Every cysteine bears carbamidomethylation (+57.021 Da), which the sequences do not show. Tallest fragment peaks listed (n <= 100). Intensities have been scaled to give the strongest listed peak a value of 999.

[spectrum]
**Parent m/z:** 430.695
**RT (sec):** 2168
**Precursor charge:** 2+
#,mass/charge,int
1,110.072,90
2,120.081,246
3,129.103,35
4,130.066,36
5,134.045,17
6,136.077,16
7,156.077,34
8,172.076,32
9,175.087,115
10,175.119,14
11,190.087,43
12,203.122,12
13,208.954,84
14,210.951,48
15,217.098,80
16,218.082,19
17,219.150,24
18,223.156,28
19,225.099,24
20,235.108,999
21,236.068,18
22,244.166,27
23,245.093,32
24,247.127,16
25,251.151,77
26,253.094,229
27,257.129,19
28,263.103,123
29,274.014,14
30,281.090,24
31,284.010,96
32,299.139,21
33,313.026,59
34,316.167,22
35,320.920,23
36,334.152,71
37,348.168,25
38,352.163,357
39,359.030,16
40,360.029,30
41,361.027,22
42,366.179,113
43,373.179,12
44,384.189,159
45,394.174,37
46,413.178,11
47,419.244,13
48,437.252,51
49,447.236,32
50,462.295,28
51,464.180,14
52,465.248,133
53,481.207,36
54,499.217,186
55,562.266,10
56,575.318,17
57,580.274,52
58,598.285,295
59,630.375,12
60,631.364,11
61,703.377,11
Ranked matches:
- DFVDHLD: 50%
- DFVDHID: 50%
Observed mass: 859.375 Da
Annotation, taking the likeliest candidate:
* 235.108 = a2
* 352.163 = internal VDH
* 598.285 = y5
* 120.081 = immonium F
* 253.094 = internal DH
* 499.217 = y4
* 384.189 = y3
* 465.248 = internal VDHL
* 263.103 = b2
* 366.179 = y3-H2O
* 110.072 = immonium H
* 251.151 = internal HL
* 580.274 = y5-H2O
* 481.207 = y4-H2O
* 245.093 = b2-H2O
* 223.156 = internal HL-CO
* 225.099 = internal DH-CO
* 134.045 = y1
* 247.127 = y2
* 373.179 = y6++

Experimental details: Taxonomy: Homo sapiens. Peptide fragmentation: HCD.